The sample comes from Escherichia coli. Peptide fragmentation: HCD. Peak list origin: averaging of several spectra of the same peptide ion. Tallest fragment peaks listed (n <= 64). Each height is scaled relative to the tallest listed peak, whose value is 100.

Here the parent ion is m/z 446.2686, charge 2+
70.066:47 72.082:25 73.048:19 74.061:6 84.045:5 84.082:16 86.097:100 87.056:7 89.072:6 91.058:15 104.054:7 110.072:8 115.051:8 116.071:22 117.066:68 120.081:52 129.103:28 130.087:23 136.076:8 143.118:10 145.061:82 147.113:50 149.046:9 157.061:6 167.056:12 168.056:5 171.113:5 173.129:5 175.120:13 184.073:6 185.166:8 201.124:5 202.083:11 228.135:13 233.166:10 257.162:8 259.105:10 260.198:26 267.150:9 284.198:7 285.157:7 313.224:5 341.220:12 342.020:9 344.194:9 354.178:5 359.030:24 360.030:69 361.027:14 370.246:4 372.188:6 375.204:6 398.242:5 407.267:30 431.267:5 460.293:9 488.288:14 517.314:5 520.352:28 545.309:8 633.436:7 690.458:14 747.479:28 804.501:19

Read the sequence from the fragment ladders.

With a charge of 2+, the precursor at m/z 446.2686 amounts to 890.523 Da as a neutral molecule.

The y series is read from the C-terminus and starts from water plus a proton (19.018):
y1 147.113: +128.095 = K
y2 260.198: +113.085 = L/I
y3 407.267: +147.069 = F
y4 520.352: +113.085 = L/I
y5 633.436: +113.084 = L/I
y6 690.458: +57.022 = G
y7 747.479: +57.021 = G
y8 804.501: +57.022 = G
Between the last y ion and the whole peptide (MH+): 87.03 = S

We read the b series from the N-terminus, starting from a proton (1.007):
b2 145.061: +144.054 = possibly G + S
b3 202.083: +57.022 = G
b4 259.105: +57.022 = G
b5 372.188: +113.083 = L/I

Answer: the peptide is SGGGLLFIK, with calculated mass 890.523 Da. Caveat: nothing in these steps tells L from I.

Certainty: 99%
Identified fragments: 84.08 [imm. K-NH3], 86.10 [imm. L/I], 87.06 [int GG-CO], 115.05 [int GG], 117.07 [a2+], 120.08 [imm. F], 129.10 [y1-H2O+], 130.09 [y1-NH3+], 143.12 [int GL-CO], 145.06 [b2+], 147.11 [y1+], 171.11 [int GL], 184.07 [b3-H2O+], 202.08 [b3+], 228.14 [int GGL], 259.11 [b4+], 260.20 [y2+], 284.20 [int GLL], 285.16 [int GGGL], 341.22 [int GGLL], 344.19 [a5+], 354.18 [b5-H2O+], 372.19 [b5+], 407.27 [y3+], 431.27 [int GLLF], 520.35 [y4+], 633.44 [y5+], 690.46 [y6+], 747.48 [y7+], 804.50 [y8+]